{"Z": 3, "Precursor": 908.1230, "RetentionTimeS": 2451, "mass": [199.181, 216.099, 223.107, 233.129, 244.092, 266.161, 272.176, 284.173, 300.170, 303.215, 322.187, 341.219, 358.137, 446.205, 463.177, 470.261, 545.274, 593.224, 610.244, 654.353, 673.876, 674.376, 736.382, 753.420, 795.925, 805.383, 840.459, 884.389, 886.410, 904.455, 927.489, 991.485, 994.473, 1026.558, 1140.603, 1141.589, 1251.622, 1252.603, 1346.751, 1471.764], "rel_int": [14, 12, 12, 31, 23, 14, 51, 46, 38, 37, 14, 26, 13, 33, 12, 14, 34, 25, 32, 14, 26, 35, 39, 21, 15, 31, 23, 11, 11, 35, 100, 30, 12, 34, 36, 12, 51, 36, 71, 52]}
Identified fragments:
mz,ion
284.173,y2 +HK
753.420,y7
840.459,y8 +S
927.489,y9 +S
1026.558,y10 +V
1140.603,y11 +N
1471.764,y14 +PSF
736.382,y14++
805.383,b9
904.455,b10 +V
991.485,b11 +S
266.161,y2-H2O
223.107,a2
216.099,internal GSA
322.187,internal ALH
446.205,internal PSFN
545.274,internal PSFNV
Sequence: SYKGGPGSAVSPYPSFNVSSDVAALHK (90%)
Bond coverage: 10 of 26
Source protein: Annexin A1 (Anxa1, P10107)
Species: Mus musculus
Observed mass: 2721.347 Da
Residues the ladder does not order: S1-A9, P12-Y13, P14-F16, D21-L25, H26-K27

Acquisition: Sample source (organism): Mus musculus. Sample conditions: strain: GAN-KP gastric cancer cells; material: extracellular vesicles from conditioned medium. Proteolysis was carried out with trypsin. Spectra from Q Exactive.